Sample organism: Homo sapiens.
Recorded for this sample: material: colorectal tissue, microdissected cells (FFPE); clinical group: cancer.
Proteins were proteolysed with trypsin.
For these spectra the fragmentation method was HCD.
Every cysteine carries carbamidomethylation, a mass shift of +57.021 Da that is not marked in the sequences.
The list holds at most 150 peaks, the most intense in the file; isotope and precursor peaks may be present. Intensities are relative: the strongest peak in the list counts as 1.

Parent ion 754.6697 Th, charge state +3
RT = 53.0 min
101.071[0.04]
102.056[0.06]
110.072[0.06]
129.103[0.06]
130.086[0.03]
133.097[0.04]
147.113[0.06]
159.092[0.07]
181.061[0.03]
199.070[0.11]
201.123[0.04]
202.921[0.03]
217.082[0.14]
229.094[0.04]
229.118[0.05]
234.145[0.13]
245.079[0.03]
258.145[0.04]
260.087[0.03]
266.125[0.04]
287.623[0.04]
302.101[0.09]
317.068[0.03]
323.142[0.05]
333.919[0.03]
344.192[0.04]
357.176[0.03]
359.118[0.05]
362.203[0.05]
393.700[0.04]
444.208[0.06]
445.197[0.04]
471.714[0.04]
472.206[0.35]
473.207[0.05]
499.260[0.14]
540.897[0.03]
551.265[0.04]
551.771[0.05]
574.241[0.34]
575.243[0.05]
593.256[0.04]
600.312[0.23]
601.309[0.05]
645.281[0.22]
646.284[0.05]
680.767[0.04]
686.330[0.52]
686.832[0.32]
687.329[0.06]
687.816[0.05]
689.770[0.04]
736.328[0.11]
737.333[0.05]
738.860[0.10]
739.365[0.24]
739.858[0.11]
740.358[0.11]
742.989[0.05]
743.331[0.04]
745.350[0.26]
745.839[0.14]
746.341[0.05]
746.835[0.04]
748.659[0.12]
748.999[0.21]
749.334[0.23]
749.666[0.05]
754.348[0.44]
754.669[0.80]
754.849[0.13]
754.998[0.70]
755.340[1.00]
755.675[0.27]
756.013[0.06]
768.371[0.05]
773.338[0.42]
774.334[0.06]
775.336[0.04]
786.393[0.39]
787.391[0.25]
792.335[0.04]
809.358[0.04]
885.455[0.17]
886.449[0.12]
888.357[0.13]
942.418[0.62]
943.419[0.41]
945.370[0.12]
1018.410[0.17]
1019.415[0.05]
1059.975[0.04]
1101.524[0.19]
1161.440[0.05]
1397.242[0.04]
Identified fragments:
y1 +K: 147.113
y2 +S: 234.145
y3 +Q: 362.203
y4 +H: 499.260
y5 +T: 600.312
y6 +W: 786.393
y6++: 393.700
y7 +V: 885.455
y9 +SE: 1101.524
y9++: 551.265
y12++ +GSE: 687.816
y14++ +QN[Deamidated]: 809.358
b3 +RCQ: 445.197
b4 +E: 574.241
b4++: 287.623
b5 +A: 645.281
b5++: 323.142
b6 +Q: 773.338
b7 +N[Deamidated]: 888.357
b8 +G: 945.370
b10 +SE: 1161.440
y1-H2O: 129.103
y1-NH3: 130.086
y3-H2O: 344.192
y6-H2O: 768.371
y13-H2O++: 736.328
b12-NH3++: 680.767
precursor-H2O+++: 748.659
precursor-NH3+++: 748.999
precursor+++: 754.669
internal SE-H2O: 199.070
internal EV-CO: 201.123
internal SE: 217.082
internal EV: 229.118
internal N[Deamidated]GS: 260.087
internal HQ: 266.125
immonium Q: 101.071
immonium E: 102.056
immonium H: 110.072
immonium W: 159.092
b4 isotope: 575.243
b5 isotope: 646.284
precursor-NH3+++ isotope: 749.334
precursor-NH3+++ 2nd isotope: 749.666
precursor+++ isotope: 754.998
y6 isotope: 787.391
Suggested sequence: RCQEAQN[Deamidated]GSESEVWTHQSK
P(correct): 0.99
Modifications: deamidation on N7
Chemical formula: C91H140N30O36S
Precursor error: +4.7 ppm
Protein match: Protein SGT1 homolog (SUGT1, Q9Y2Z0)
Organism: Homo sapiens
Measured neutral mass: 2260.987 Da
Order taken from the database: R1-Q3, S9-E10, S11-E12